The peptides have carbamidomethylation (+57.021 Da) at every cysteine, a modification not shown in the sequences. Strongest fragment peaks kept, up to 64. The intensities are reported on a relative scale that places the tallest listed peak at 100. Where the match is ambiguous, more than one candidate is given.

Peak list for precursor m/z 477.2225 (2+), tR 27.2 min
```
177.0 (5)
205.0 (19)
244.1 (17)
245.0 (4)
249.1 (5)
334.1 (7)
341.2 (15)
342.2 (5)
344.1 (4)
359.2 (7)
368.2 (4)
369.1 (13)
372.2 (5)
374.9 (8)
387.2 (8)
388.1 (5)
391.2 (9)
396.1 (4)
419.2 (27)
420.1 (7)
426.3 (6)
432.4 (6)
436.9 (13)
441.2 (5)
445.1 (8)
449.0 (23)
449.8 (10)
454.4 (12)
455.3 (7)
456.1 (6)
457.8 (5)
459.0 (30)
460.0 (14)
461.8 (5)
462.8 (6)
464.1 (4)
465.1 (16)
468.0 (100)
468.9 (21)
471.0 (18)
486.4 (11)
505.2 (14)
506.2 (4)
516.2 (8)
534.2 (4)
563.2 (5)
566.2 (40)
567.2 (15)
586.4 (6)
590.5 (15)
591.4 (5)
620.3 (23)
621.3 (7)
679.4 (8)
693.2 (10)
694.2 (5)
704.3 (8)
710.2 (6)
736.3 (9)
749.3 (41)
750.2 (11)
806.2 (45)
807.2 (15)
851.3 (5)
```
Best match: FGEDNFPK
Posterior probability: 0.99
PTMs: none; Molecular formula: C44H60N10O14; Theoretical neutral mass: 952.4290 Da; Mass error: +1.5 ppm; Observed mass: 952.430 Da; Peptide ends: one end was not made by the enzyme
Fragment matches: 468.0 parent-H2O^2 | 806.2 y7 | 749.3 y6 | 449.0 b4 | 620.3 y5 | 205.0 b2 | 244.1 y2 | 505.2 y4 | 750.2 y6 iso1 | 449.8 b4 iso1 | 693.2 b6-NH3 | 391.2 y3 | 334.1 b3 | 621.3 y5 iso1 | 710.2 b6 | 177.0 a2 | 563.2 b5 | 694.2 b6-NH3 iso1 | 506.2 y4 iso1

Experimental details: Run on Orbitrap Fusion ETD, fragmented with CID. Fragment masses are of low resolution, good to about 0.5 m/z. No biological sample was used; the peptides were synthesised.